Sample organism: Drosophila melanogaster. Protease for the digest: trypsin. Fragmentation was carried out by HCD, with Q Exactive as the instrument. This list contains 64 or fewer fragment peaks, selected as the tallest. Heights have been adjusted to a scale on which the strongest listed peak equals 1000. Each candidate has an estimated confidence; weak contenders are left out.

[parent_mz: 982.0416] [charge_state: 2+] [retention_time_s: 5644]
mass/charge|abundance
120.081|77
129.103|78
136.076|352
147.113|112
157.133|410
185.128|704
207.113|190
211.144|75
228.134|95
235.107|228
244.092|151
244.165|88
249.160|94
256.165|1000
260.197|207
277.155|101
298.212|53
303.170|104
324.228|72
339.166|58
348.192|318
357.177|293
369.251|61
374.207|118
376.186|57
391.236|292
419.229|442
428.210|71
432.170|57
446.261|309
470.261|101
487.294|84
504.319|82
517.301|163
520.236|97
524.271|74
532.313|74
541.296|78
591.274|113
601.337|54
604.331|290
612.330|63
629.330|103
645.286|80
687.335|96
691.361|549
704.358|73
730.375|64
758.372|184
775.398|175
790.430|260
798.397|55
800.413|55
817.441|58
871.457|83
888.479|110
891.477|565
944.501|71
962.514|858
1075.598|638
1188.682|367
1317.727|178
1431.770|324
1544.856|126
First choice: AIAYLNELLATVSSAGEIK
Estimated probability: 0.99
Modified residues: none | Molecular formula: C88H147N21O29 | Calculated mass: 1962.0674 Da | Precursor mass error: +0.7 ppm | Intensity explained: 86% | Bonds covered: 16 of 18 | Neutral mass: 1962.069 Da
Marked peaks: 256.165 [b3], 962.514 [y10], 185.128 [b2], 1075.598 [y11], 891.477 [y9], 691.361 [y7], 419.229 [b4], 157.133 [a2], 1188.682 [y12], 136.076 [immonium Y], 1431.770 [y14], 348.192 [int(IAY)], 446.261 [y4], 357.177 [int(LNE)], 391.236 [a4], 604.331 [y6], 790.430 [y8], 235.107 [int(AY)], 260.197 [y2], 207.113 [int(AY-CO)], 758.372 [b7-NH3], 1317.727 [y13], 775.398 [b7], 517.301 [y5], 244.092 [int(NE)], 1544.856 [y15], 147.113 [y1], 888.479 [b8], 629.330 [b6-NH3], 277.155 [int(YL)], 470.261 [int(LNEL)], 520.236 [int(YLNE)], 228.134 [int(LN)], 249.160 [int(YL-CO)], 871.457 [b8-NH3], 504.319 [a5], 129.103 [y1-H2O], 532.313 [b5], 944.501 [y10-H2O], 339.166 [int(LNE-H2O)], 298.212 [int(LLA)]